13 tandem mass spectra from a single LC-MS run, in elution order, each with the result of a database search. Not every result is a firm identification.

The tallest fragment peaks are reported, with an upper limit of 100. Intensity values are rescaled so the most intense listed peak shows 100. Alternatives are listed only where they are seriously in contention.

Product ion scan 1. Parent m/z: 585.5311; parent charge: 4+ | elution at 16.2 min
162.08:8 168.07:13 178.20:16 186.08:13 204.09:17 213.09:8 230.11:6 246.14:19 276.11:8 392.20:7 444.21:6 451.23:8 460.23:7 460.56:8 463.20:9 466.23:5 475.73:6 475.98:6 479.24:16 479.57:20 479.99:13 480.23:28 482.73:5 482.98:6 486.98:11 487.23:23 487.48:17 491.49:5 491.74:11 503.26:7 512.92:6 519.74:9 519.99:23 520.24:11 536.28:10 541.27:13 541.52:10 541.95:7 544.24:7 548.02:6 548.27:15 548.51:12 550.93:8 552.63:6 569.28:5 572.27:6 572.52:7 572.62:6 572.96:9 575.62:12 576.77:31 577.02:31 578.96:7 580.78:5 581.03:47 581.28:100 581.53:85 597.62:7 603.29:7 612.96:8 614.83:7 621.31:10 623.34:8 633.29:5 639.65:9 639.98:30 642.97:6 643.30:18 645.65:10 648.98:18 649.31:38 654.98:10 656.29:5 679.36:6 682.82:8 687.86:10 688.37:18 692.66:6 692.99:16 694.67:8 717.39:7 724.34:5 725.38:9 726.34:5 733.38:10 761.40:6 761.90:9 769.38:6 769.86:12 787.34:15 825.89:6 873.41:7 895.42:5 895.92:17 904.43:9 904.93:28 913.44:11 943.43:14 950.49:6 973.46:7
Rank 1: QEGEKTKSSVANHGVDASHMIN (secure, 99%)
Elemental formula: C95H155N31O36S
Precursor mass error: -0.8 ppm
Bond coverage: 11 of 21
Precursor neutral mass: 2338.095 Da
Stretches of unproven order: Q1-E2, G3-K5, T6-K7, A11-H13, G14-V15, D16-S18, I21-N22
Fragment matches:
246.14	y2
787.34	y7
943.43	y9
633.29	y12^2
682.82	y13^2
726.34	y14^2
769.86	y15^2
694.67	y20^3
572.27	b5
466.23	b13^3
913.44	b18^2
654.98	b19^3
656.29	b6-17
392.20	b7-18^2
479.24	b9-18^2
621.31	b12-18^2
825.89	b16-17^2
904.43	b18-18^2
904.93	b18-17^2
973.46	b19-17^2
230.11	a2
581.03	parent-18^4
581.28	parent-17^4
444.21	internal EGEK
581.53	parent-17^4 isotope

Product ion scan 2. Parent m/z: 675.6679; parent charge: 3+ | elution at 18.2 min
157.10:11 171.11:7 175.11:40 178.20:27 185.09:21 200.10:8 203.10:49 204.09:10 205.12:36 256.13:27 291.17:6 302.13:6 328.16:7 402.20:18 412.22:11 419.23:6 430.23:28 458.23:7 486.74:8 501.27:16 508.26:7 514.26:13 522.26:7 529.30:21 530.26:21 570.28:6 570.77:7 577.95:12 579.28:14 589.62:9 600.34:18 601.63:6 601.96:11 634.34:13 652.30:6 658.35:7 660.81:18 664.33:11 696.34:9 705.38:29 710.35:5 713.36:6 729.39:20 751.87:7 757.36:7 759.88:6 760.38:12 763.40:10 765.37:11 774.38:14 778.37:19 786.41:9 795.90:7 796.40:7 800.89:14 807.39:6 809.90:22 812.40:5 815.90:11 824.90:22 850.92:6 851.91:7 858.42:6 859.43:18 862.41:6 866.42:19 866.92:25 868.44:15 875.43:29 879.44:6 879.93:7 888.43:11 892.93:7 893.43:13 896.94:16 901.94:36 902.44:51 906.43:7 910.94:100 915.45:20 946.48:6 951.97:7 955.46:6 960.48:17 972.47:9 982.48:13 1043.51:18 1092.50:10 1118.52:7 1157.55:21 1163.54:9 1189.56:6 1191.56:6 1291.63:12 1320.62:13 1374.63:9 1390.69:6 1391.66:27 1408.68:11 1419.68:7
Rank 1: TTAQQKAGEGANYAKETAVS (secure, 99%)
Elemental formula: C84H137N25O33
Precursor mass error: +0.4 ppm
Bond coverage: 17 of 19
Precursor neutral mass: 2023.982 Da
Stretches of unproven order: A3-Q4
Fragment matches:
205.12	y2
634.34	y6
705.38	y7
868.44	y8
982.48	y9
812.40	y16^2
203.10	b2
402.20	b4
530.26	b5
658.35	b6
729.39	b7
786.41	b8
915.45	b9
458.23	b9^2
972.47	b10
486.74	b10^2
1043.51	b11
522.26	b11^2
1157.55	b12
579.28	b12^2
1320.62	b13
660.81	b13^2
1391.66	b14
696.34	b14^2
760.38	b15^2
824.90	b16^2
875.43	b17^2
910.94	b18^2
960.48	b19^2
185.09	b2-18
256.13	b3-18
570.28	b12-18^2
570.77	b12-17^2
652.30	b13-17^2
1374.63	b14-17
751.87	b15-17^2
815.90	b16-18^2
866.42	b17-18^2
866.92	b17-17^2
901.94	b18-18^2
902.44	b18-17^2
951.97	b19-17^2
175.11	a2
171.11	internal AV
200.10	internal AQ
302.13	internal ETA
328.16	internal AQQ
430.23	internal AKET

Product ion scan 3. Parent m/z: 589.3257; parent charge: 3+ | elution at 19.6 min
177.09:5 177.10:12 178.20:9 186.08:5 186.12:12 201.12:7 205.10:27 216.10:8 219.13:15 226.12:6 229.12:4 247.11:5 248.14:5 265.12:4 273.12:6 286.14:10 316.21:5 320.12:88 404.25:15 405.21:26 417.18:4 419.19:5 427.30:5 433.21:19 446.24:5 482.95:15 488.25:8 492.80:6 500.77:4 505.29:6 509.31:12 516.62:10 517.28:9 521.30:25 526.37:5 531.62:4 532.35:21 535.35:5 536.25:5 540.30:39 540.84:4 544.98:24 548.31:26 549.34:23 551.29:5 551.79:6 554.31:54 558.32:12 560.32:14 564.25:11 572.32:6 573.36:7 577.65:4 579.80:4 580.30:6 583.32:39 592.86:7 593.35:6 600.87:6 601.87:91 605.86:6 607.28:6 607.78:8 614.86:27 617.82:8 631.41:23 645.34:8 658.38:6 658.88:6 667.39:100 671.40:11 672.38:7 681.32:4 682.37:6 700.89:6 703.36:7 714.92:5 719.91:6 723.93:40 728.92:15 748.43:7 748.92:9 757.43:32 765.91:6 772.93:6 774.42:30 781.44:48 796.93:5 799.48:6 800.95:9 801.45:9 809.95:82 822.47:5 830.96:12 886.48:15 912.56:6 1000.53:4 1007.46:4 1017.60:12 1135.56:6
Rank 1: FGDLMGKGNSKVKGKIS (secure, 99%)
Elemental formula: C77H132N22O23S
Precursor mass error: -0.2 ppm
Bond coverage: 13 of 16
Precursor neutral mass: 1764.955 Da
Stretches of unproven order: G8-S10, G14-K15
Fragment matches:
219.13	y2
404.25	y4
532.35	y5
631.41	y6
316.21	y6^2
1017.60	y10
509.31	y10^2
573.36	y11^2
601.87	y12^2
667.39	y13^2
723.93	y14^2
482.95	y14^3
781.44	y15^2
521.30	y15^3
809.95	y16^2
540.30	y16^3
205.10	b2
320.12	b3
433.21	b4
564.25	b5
1007.46	b10
1135.56	b11
617.82	b12^2
774.42	b15^2
830.96	b16^2
201.12	y2-18
592.86	y12-18^2
593.35	y12-17^2
658.38	y13-18^2
658.88	y13-17^2
714.92	y14-18^2
772.93	y15-17^2
800.95	y16-18^2
801.45	y16-17^2
765.91	b15-17^2
177.10	a2
405.21	a4
536.25	a5
583.32	parent-18^3
186.12	internal GK
229.12	internal DL
286.14	internal GDL
417.18	internal GDLM
427.30	internal KGKI

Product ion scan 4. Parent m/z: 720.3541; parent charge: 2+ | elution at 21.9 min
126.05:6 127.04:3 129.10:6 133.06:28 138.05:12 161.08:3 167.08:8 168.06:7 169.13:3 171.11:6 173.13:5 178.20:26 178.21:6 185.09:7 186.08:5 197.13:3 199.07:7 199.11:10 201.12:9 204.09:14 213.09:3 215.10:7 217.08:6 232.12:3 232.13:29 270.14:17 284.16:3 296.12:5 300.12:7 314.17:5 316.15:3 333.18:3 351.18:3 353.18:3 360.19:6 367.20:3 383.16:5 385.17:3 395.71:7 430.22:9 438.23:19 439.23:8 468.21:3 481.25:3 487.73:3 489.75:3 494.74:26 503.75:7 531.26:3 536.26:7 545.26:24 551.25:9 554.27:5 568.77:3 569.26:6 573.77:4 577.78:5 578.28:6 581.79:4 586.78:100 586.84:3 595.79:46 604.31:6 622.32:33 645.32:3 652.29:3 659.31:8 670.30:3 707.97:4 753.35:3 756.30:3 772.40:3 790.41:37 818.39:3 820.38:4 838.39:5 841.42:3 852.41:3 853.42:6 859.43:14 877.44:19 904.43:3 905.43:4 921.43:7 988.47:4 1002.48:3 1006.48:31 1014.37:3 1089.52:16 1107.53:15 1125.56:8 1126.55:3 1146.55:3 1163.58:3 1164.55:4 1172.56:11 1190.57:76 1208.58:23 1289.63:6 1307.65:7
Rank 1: TPAPAPSPASETTVN (favoured, 70%); PTAPAPSPASETTVN (outside chance, 25%)
The order of two neighbouring residues is in doubt.
Precursor neutral mass: 1438.694 Da
Fragment matches, taking the likeliest candidate:
133.06	y1
232.13	y2
333.18	y3
818.39	y8
905.43	y9
1002.48	y10
199.11	b2
270.14	b3
367.20	b4
438.23	b5
622.32	b7
790.41	b9
877.44	b10
1006.48	b11
1107.53	b12
1208.58	b13
1307.65	b14
215.10	y2-17
316.15	y3-17
604.31	b7-18
772.40	b9-18
859.43	b10-18
988.47	b11-18
1089.52	b12-18
1190.57	b13-18
1289.63	b14-18
171.11	a2
167.08	internal PS-18
173.13	internal TV-28
185.09	internal PS
199.07	internal SE-18
201.12	internal TV
217.08	internal SE
353.18	internal PAPS
385.17	internal PASE
569.26	internal PSPASE

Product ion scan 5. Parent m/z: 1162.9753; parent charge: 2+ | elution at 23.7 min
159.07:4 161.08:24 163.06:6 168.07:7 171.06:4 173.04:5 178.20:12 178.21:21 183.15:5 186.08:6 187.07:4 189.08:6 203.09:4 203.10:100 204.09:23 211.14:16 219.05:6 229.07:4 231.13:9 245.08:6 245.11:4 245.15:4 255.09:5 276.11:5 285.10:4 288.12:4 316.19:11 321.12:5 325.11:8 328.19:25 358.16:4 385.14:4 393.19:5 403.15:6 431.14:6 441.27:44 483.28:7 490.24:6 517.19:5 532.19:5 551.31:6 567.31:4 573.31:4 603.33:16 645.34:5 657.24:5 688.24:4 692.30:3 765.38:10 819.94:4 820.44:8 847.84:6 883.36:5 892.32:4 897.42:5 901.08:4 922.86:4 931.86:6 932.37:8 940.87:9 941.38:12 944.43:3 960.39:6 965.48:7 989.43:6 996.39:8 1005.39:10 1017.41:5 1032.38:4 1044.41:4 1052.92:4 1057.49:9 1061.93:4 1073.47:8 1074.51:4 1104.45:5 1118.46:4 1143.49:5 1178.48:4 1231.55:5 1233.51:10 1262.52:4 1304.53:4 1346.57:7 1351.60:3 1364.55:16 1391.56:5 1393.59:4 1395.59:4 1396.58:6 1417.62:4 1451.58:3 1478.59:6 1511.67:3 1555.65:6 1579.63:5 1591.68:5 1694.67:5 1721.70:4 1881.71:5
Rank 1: DATDESSADGTKGESQDADELPS (secure, 99%)
Elemental formula: C90H141N25O47
Precursor mass error: -2.2 ppm
Bond coverage: 14 of 22
Precursor neutral mass: 2323.936 Da
Stretches of unproven order: D1-A2, S6-D9, G10-K12, G13-E14, P22-S23
Fragment matches:
203.10	y2
316.19	y3
187.07	b2
288.12	b3
403.15	b4
532.19	b5
892.32	b9
1178.48	b12
1364.55	b14
1451.58	b15
1579.63	b16
1694.67	b17
847.84	b17^2
883.36	b18^2
940.87	b19^2
1005.39	b20^2
1061.93	b21^2
385.14	b4-18
688.24	b7-18
1032.38	b11-18
931.86	b19-18^2
996.39	b20-18^2
1052.92	b21-18^2
358.16	internal DEL
431.14	internal DADE
932.37	b19-18^2 isotope
941.38	b19^2 isotope

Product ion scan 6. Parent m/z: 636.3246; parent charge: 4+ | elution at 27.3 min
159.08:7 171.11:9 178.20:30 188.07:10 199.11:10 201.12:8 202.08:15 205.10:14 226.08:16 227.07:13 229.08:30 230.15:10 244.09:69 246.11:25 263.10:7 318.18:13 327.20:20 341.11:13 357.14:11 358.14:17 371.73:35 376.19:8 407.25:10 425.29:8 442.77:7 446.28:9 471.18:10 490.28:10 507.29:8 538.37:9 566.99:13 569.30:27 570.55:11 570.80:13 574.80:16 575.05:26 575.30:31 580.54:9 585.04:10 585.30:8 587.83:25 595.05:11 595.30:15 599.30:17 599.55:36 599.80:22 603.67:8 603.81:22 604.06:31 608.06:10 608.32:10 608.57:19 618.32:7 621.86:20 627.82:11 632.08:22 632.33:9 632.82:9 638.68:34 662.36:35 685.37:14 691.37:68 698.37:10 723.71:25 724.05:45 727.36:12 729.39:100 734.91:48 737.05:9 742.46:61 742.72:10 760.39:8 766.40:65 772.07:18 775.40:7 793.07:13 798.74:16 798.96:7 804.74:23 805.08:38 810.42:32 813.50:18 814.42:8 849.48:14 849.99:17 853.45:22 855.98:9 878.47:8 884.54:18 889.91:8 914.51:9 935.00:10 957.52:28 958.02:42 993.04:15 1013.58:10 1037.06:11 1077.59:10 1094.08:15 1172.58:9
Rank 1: (ac)-ADQNSASETKPETKEAAPAKKLW (secure, 99%)
Elemental formula: C110H176N30O39
Precursor mass error: -0.7 ppm
Bond coverage: 17 of 22
Precursor neutral mass: 2541.269 Da
Stretches of unproven order: S7-E8, P11-E12, T13-K14, P18-K20
Fragment matches:
205.10	y1
318.18	y2
446.28	y3
742.46	y6
371.73	y6^2
813.50	y7
407.25	y7^2
884.54	y8
442.77	y8^2
1013.58	y9
507.29	y9^2
621.86	y11^2
734.91	y13^2
490.28	y13^3
798.96	y14^2
849.48	y15^2
957.52	y17^2
638.68	y17^3
993.04	y18^2
662.36	y18^3
691.37	y19^3
729.39	y20^3
772.07	y21^3
810.42	y22^3
608.06	y22^4
229.08	b2
357.14	b3
471.18	b4
632.08	parent-17^4
246.11	internal SAS
327.20	internal TKP
358.14	internal DQN
425.29	internal PAKK
538.37	internal PAKKL
608.32	y22^4 isotope
608.57	y22^4 2nd isotope
632.33	parent-17^4 isotope
849.99	y15^2 isotope
958.02	y17^2 isotope

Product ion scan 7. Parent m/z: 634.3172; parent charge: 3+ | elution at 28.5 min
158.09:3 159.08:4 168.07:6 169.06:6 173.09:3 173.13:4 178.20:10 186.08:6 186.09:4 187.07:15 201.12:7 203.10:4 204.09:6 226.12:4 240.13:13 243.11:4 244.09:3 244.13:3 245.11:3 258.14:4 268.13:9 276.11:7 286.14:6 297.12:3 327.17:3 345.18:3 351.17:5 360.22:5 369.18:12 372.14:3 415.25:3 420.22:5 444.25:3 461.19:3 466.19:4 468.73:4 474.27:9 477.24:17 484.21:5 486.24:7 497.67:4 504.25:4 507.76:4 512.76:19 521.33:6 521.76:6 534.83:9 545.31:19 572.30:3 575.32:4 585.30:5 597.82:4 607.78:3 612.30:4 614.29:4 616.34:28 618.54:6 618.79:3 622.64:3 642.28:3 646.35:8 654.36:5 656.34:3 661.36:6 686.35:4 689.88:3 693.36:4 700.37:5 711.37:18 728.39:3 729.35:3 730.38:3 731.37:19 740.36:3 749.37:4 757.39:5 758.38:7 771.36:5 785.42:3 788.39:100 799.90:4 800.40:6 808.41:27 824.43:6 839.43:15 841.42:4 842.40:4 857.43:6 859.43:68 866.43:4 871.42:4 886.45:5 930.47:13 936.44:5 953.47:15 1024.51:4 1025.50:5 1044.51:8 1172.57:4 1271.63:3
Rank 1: EGVTDKVQNAAGDAANNVK (secure, 99%)
Elemental formula: C77H129N25O31
Precursor mass error: +0.6 ppm
Bond coverage: 15 of 18
Precursor neutral mass: 1899.930 Da
Stretches of unproven order: T4-D5, N17-K19
Fragment matches:
360.22	y3
474.27	y4
545.31	y5
616.34	y6
731.37	y7
788.39	y8
859.43	y9
930.47	y10
1044.51	y11
1172.57	y12
1271.63	y13
700.37	y14^2
808.41	y16^2
886.45	y18^2
187.07	b2
286.14	b3
857.43	b8
486.24	b9^2
521.76	b10^2
771.36	b16^2
841.42	y9-18
842.40	y9-17
749.37	y15-17^2
799.90	y16-17^2
169.06	b2-18
268.13	b3-18
369.18	b4-18
484.21	b5-18
612.30	b6-18
711.37	b7-18
839.43	b8-18
420.22	b8-18^2
953.47	b9-18
477.24	b9-18^2
1024.51	b10-18
512.76	b10-18^2
159.08	a2
258.14	a3
158.09	internal NA-28
173.13	internal VT-28
186.09	internal NA
201.12	internal VT
243.11	internal QN
244.09	internal AGD
244.13	internal DK
327.17	internal TDK-18
345.18	internal TDK
444.25	internal VTDK
800.40	y16-17^2 isotope
1025.50	b10-18 isotope

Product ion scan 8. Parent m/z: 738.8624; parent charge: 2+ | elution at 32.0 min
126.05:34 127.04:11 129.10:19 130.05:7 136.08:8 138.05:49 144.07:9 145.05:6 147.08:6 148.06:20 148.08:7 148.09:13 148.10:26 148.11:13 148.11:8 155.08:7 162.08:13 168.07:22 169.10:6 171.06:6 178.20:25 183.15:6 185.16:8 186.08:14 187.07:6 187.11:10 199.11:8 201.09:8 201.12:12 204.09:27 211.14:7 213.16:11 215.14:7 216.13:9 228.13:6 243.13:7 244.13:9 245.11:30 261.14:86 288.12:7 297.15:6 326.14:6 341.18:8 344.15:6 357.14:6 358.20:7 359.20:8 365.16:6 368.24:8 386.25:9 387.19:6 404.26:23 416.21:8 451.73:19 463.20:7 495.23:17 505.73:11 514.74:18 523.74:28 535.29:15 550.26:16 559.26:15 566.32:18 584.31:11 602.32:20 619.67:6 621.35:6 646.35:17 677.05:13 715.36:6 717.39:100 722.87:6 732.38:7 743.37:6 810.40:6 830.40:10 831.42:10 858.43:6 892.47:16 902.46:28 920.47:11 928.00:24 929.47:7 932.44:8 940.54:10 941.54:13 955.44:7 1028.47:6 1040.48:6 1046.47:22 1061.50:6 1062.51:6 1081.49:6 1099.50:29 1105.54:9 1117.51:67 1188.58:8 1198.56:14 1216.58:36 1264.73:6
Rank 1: (ac)-GSTSKVSAGDGGAVLE (secure, 99%)
Elemental formula: C60H101N17O26
Precursor mass error: -0.1 ppm
Bond coverage: 9 of 15
Precursor neutral mass: 1475.710 Da
Stretches of unproven order: G1-S2, S4-V6, S7-D10
Fragment matches:
148.06	y1
261.14	y2
187.07	b2
288.12	b3
602.32	b6
932.44	b10
495.23	b11^2
1046.47	b12
523.74	b12^2
1117.51	b13
559.26	b13^2
1216.58	b14
130.05	y1-18
243.13	y2-18
357.14	b4-18
584.31	b6-18
1028.47	b12-18
514.74	b12-18^2
1099.50	b13-18
550.26	b13-18^2
1198.56	b14-18
1188.58	a14
228.13	internal GAV

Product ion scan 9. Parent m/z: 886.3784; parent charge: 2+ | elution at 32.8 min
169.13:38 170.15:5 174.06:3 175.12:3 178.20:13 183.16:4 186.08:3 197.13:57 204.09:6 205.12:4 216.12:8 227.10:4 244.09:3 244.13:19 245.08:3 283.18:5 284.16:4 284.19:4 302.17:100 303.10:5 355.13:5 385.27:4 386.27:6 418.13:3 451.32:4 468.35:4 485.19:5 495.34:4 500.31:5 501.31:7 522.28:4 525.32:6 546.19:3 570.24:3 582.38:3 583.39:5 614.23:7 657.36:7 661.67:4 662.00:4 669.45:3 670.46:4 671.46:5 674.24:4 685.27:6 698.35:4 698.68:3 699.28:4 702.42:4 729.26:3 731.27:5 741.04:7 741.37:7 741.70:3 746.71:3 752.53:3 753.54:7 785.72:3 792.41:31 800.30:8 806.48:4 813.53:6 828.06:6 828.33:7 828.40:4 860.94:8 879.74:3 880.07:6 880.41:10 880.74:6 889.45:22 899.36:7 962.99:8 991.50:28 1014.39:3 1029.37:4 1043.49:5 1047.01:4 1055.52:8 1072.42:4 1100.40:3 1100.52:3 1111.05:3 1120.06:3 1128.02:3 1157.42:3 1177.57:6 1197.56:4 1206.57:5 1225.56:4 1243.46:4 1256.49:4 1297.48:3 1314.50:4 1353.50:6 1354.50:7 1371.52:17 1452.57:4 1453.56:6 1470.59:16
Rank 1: VDPEEEEADNDAGVPVS (secure, 99%)
Elemental formula: C72H110N18O34
Precursor mass error: -0.5 ppm
Bond coverage: 10 of 16
Precursor neutral mass: 1770.742 Da
Stretches of unproven order: V1-E5, N10-D11, V16-S17
Fragment matches:
205.12	y2
302.17	y3
570.24	b5
699.28	b6
828.33	b7
899.36	b8
1014.39	b9
1243.46	b11
1314.50	b12
1371.52	b13
1470.59	b14
1297.48	b12-17
1353.50	b13-18
1354.50	b13-17
1452.57	b14-18
1453.56	b14-17
284.16	a3
244.09	internal DAG
485.19	internal PEEE
614.23	internal PEEEE
685.27	internal PEEEEA

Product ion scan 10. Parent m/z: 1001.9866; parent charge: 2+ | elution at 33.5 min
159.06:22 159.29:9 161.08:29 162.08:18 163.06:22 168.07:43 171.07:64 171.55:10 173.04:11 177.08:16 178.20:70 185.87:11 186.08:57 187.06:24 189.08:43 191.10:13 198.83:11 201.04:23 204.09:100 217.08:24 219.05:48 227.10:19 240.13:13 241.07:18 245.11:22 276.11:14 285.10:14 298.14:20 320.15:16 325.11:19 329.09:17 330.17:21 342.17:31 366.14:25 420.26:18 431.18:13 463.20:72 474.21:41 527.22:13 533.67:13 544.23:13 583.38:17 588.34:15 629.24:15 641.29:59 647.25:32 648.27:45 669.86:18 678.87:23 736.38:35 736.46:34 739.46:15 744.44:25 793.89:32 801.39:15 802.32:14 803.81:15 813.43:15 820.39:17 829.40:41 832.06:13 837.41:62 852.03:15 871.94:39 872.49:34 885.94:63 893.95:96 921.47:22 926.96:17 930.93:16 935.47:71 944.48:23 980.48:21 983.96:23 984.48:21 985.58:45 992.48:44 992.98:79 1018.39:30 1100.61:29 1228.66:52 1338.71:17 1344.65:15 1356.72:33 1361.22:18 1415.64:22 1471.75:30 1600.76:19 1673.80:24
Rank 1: TDISDDQQDIQRGKGLVD (secure, 99%)
Elemental formula: C81H135N25O34
Precursor mass error: -0.8 ppm
Bond coverage: 15 of 17
Precursor neutral mass: 2001.959 Da
Stretches of unproven order: T1-D2, G13-K14
Fragment matches:
588.34	y6
744.44	y7
872.49	y8
985.58	y9
1100.61	y10
1228.66	y11
1356.72	y12
678.87	y12^2
1471.75	y13
736.38	y13^2
793.89	y14^2
1673.80	y15
837.41	y15^2
893.95	y16^2
217.08	b2
330.17	b3
647.25	b6
1018.39	b9
1415.64	b12
1600.76	b14
829.40	b15^2
885.94	b16^2
935.47	b17^2
1338.71	y12-18
669.86	y12-18^2
629.24	b6-18
820.39	b15-18^2
926.96	b17-17^2
992.98	parent-18^2
431.18	internal DISD

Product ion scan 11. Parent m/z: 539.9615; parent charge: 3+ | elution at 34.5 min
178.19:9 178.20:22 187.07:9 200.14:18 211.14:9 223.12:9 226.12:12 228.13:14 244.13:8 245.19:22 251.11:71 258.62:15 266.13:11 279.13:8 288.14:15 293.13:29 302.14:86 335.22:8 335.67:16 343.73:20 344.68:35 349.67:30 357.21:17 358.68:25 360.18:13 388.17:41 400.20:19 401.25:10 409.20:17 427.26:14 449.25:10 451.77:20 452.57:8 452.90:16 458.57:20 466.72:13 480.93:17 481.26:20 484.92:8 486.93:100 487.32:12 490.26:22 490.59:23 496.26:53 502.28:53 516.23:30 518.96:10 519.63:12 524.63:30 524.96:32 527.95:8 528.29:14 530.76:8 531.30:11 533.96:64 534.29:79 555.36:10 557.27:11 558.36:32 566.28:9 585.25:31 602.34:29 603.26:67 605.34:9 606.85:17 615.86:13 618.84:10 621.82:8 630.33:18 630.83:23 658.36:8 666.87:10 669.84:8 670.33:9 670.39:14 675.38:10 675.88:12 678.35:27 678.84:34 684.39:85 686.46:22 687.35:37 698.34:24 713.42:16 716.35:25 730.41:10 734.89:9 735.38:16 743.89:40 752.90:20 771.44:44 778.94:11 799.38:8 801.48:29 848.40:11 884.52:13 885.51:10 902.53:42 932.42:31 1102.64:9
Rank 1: (ac)-AHHQSLTDKAKNLL (secure, 99%)
Elemental formula: C70H116N22O22
Precursor mass error: -0.5 ppm
Bond coverage: 13 of 13
Precursor neutral mass: 1616.863 Da
Stretches of unproven order: none
Fragment matches:
245.19	y2
487.32	y4
558.36	y5
686.46	y6
343.73	y6^2
801.48	y7
401.25	y7^2
902.53	y8
451.77	y8^2
1102.64	y10
615.86	y11^2
684.39	y12^2
502.28	y13^3
251.11	b2
388.17	b3
516.23	b4
258.62	b4^2
603.26	b5
302.14	b5^2
716.35	b6
358.68	b6^2
409.20	b7^2
932.42	b8
466.72	b8^2
530.76	b9^2
566.28	b10^2
630.33	b11^2
687.35	b12^2
743.89	b13^2
335.22	y6-17^2
884.52	y8-18
885.51	y8-17
606.85	y11-18^2
675.38	y12-18^2
675.88	y12-17^2
585.25	b5-18
293.13	b5-18^2
698.34	b6-18
349.67	b6-18^2
799.38	b7-18
400.20	b7-18^2
557.27	b10-18^2
621.82	b11-17^2
678.35	b12-18^2
678.84	b12-17^2
734.89	b13-18^2
735.38	b13-17^2
223.12	a2
360.18	a3
533.96	parent-18^3
534.29	parent-17^3
200.14	internal KA
228.13	internal NL
244.13	internal DK
266.13	internal HQ
630.83	b11^2 isotope

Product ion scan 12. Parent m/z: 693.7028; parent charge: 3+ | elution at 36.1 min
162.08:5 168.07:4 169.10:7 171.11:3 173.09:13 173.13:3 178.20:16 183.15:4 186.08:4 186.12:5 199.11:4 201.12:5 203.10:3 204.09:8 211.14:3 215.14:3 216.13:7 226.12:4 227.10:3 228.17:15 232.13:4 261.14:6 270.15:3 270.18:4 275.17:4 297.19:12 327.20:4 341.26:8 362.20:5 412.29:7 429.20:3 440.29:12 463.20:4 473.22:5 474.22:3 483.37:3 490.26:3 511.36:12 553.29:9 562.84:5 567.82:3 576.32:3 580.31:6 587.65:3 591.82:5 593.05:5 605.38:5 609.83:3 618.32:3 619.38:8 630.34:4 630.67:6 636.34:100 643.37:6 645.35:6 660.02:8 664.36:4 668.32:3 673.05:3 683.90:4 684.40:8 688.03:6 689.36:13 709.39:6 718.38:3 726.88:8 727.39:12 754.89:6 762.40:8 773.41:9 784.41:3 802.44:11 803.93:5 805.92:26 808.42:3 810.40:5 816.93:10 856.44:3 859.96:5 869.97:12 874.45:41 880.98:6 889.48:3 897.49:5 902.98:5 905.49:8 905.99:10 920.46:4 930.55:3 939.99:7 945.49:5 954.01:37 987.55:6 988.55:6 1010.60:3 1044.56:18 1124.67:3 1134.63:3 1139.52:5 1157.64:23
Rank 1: TAPAKSAGGGFFGKIAQQSKGA (secure, 99%)
Elemental formula: C92H147N27O28
Precursor mass error: -2.1 ppm
Bond coverage: 16 of 21
Precursor neutral mass: 2078.087 Da
Stretches of unproven order: G8-F11, K20-A22
Fragment matches:
275.17	y3
362.20	y4
490.26	y5
618.32	y6
689.36	y7
802.44	y8
930.55	y9
987.55	y10
1134.63	y11
567.82	y11^2
726.88	y15^2
762.40	y16^2
805.92	y17^2
869.97	y18^2
905.49	y19^2
954.01	y20^2
636.34	y20^3
660.02	y21^3
173.09	b2
270.15	b3
945.49	b11
902.98	b19^2
688.03	parent-17^3
297.19	internal PAK
905.99	y19^2 isotope
988.55	y10 isotope

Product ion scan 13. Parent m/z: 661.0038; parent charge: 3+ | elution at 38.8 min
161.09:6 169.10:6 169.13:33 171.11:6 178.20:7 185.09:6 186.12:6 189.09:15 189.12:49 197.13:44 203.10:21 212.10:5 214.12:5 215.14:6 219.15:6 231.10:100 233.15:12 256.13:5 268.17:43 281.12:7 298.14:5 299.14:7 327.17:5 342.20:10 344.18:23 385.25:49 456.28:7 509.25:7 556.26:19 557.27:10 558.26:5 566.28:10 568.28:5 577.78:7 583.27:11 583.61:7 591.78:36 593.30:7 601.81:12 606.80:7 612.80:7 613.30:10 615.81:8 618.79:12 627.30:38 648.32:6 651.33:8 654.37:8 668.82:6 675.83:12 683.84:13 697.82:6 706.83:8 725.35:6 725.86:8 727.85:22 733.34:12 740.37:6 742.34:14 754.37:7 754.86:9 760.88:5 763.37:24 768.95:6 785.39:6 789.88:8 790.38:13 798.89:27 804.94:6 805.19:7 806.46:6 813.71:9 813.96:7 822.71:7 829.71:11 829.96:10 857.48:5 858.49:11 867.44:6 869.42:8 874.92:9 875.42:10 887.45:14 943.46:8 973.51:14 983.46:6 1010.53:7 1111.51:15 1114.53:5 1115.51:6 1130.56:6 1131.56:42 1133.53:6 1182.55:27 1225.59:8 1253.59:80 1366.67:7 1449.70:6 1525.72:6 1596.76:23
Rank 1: TEIPAENRVSDNQAAPVAV (probable, 90%)
Elemental formula: C83H137N25O31
Precursor mass error: -0.8 ppm
Bond coverage: 7 of 18
Precursor neutral mass: 1979.990 Da
Stretches of unproven order: T1-E2, P4-V9, S10-Q13, P16-V17, A18-V19
Fragment matches:
189.12	y2
385.25	y4
456.28	y5
231.10	b2
344.18	b3
1010.53	b9
727.85	b13^2
1525.72	b14
763.37	b14^2
1596.76	b15
798.89	b15^2
171.11	y2-18
754.86	b14-17^2
789.88	b15-18^2
203.10	a2
268.17	internal APV
298.14	internal PAE
568.28	internal PAENR
790.38	b15-18^2 isotope

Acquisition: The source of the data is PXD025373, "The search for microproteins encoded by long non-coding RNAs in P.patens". The sample comes from Physcomitrium patens. Peptidomic mass spectrometry of the moss Physcomitrella patens was used to validate translation of small open reading frames predicted in long non-coding RNAs. Digestion: none; peptides measured without protease treatment. The spectra come from Q Exactive HF, and fragmentation was by HCD.